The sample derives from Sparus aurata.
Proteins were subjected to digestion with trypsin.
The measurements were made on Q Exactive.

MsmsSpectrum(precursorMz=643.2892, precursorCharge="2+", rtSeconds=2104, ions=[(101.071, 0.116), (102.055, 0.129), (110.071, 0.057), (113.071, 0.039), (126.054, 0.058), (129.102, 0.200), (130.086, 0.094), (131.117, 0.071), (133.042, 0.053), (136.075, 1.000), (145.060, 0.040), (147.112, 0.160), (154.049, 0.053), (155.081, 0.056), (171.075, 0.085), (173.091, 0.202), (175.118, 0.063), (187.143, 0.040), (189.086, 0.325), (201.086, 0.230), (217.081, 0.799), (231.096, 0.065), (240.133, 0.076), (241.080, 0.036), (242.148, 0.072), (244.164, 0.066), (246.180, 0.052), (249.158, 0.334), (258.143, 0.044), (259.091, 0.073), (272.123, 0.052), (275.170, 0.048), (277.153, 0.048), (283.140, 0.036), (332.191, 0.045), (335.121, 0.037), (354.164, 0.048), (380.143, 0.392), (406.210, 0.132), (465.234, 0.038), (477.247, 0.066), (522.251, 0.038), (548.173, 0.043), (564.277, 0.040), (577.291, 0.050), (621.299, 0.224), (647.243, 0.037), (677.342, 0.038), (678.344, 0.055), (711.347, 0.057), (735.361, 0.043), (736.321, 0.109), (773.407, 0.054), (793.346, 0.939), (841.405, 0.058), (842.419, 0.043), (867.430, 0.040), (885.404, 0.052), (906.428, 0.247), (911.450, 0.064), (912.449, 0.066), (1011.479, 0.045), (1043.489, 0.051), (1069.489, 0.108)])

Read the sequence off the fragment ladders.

The precursor has m/z 643.2892 and charge 2+, which gives a neutral mass of 1284.564 Da.

y series from the C-terminal end, starting value H2O + H+ (19.018):
y1 147.112: +128.094 = K
y2 246.180: +99.068 = V
y3 406.210: +160.030 = C(+57.02)
y4 477.247: +71.037 = A
y5 564.277: +87.030 = S
y6 621.299: +57.022 = G
y7 736.321: +115.022 = D
y8 793.346: +57.025 = G
y9 906.428: +113.082 = L/I
y10 1069.489: +163.061 = Y
From the end of the y ladder to the whole peptide (MH+): 216.08 = a gap, perhaps D + T, or E + S

The b ladder begins at 1.007 (a proton) and is read from the N-terminus:
b2 217.081: +216.074 = a gap, perhaps D + T, or E + S
b3 380.143: +163.062 = Y

Reading, N- to C-terminus: (216.074 Da)YLGDGSAC[+57.0215]VK (unresolved stretches are given as masses). Each L may be isoleucine.

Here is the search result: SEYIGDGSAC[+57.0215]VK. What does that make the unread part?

SE weighs 216.075, for the gap of 216.074.
Total: 1284.566 Da calculated, 1284.564 Da from the precursor.

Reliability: 0.99
Annotation: 147.112 = y1 | 246.180 = y2 | 406.210 = y3 | 477.247 = y4 | 564.277 = y5 | 621.299 = y6 | 736.321 = y7 | 793.346 = y8 | 906.428 = y9 | 1069.489 = y10 | 217.081 = b2 | 380.143 = b3 | 129.102 = y1-H2O | 130.086 = y1-NH3 | 189.086 = a2 | 145.060 = GS internal | 249.158 = YI-CO internal | 277.153 = YI internal | 102.055 = Imm-E | 133.042 = Imm-C(cam) | 136.075 = Imm-Y